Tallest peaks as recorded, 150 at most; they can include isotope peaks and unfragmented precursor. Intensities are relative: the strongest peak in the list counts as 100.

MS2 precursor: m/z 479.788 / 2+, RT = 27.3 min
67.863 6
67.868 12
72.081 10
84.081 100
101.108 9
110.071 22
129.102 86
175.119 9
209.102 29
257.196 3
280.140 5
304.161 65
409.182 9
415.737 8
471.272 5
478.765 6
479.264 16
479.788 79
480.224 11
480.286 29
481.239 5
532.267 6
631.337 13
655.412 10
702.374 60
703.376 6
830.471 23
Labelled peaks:
- y1 +R, 175.119
- y2 +E, 304.161
- y4 +ID, 532.267
- y5 +V, 631.337
- y6 +A, 702.374
- y7 +K, 830.471
- y7(2+), 415.737
- b2 +KK, 257.196
- b6, 655.412
- a1, 101.108
- parent-NH3(2+), 471.272
- parent(2+), 479.788
- imm V, 72.081
- imm K-NH3, 84.081
- parent(2+) isotope, 480.286
- y6 isotope, 703.376
Best match: KKAVIDER (0.99)
PTMs: none; Monoisotopic mass: 957.5607 Da; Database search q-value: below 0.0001; From protein: Corrinoid adenosyltransferase (cobO, Q88MA2); Location: 18-25; Species: Pseudomonas putida; Measured neutral mass: 957.561 Da

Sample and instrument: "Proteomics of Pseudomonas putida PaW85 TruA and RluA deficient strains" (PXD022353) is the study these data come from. In terms of species, the sample is from Pseudomonas putida KT2440. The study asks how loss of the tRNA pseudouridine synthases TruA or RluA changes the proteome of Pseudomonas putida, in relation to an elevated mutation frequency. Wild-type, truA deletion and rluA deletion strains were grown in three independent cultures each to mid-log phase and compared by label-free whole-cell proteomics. Sample details: strain: PaW85 (KT2440 isogenic); material: whole cells; genotype: rluA deletion; medium: M9 glucose + casamino acids; time: mid-log phase. Digestion protease: trypsin. Run on LTQ Orbitrap XL.